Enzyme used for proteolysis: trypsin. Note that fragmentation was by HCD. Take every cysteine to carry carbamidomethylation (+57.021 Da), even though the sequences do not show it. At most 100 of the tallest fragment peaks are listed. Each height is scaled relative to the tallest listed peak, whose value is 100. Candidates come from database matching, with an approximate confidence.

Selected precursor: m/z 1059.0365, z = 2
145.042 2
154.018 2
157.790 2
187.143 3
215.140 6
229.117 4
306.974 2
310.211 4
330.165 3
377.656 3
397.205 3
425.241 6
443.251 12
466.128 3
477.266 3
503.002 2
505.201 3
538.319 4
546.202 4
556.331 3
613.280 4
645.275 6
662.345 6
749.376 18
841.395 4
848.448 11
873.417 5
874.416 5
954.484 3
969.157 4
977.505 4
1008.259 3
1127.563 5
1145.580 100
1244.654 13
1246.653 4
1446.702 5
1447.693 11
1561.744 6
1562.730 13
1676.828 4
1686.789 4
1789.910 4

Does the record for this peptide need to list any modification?
No reportable modification.

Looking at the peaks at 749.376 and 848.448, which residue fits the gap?
That is a gap of 99.072, so it matches valine (V) (residue mass 99.068).

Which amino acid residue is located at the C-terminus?
Lysine, i.e. K.

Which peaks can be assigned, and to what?
477.266  y4
662.345  y6
749.376  y7
848.448  y8
977.505  y9
1145.580  y11
1244.654  y12
1446.702  y14
1561.744  y15
215.140  b2
443.251  b4
556.331  b5
873.417  b8
1127.563  y11-H2O
310.211  b3-H2O
425.241  b4-H2O
538.319  b5-H2O
954.484  b9-H2O
187.143  a2
229.117  internal ID
330.165  internal TID
397.205  internal VPAE
874.416  b8 M+1

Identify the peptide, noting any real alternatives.
LTIDLDSDVPAEVSGQQTTK
Reliability: very high, 99%
Also possible: none found